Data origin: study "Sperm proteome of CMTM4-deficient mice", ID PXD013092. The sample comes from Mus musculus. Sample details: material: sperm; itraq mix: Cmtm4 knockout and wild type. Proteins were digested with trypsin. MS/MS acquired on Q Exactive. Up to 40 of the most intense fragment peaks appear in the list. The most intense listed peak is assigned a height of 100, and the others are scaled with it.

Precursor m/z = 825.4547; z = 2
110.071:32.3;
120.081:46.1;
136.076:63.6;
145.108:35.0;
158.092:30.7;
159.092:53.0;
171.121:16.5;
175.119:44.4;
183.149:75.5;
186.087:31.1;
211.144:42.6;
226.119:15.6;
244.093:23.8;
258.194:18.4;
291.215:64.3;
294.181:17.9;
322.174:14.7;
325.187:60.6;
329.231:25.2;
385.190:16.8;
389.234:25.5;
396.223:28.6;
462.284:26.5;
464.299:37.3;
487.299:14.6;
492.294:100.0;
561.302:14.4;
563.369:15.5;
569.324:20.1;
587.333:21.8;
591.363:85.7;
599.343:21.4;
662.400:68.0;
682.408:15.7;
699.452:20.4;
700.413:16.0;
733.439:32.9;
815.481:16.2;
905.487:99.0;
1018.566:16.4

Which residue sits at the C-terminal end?
Phenylalanine (F)

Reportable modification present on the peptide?
Yes - an iTRAQ 4-plex tag on the N-terminus.

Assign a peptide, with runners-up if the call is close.
(+144.10)-LAYVAAGDLAPINAF
Confidence in the match: 99%
Runners-up: none

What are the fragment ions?
561.302 y5
258.194 b1 +(+144.10)-L
329.231 b2 +A
492.294 b3 +Y
591.363 b4 +V
662.400 b5 +A
733.439 b6 +A
905.487 b8 +GD
1018.566 b9 +L
464.299 a3
563.369 a4
158.092 NA-CO internal
183.149 PI-CO internal
186.087 NA internal
211.144 PI internal
244.093 AGD internal
325.187 PIN internal
396.223 APIN internal
120.081 imm(F)
136.076 imm(Y)
145.108 cleaved tag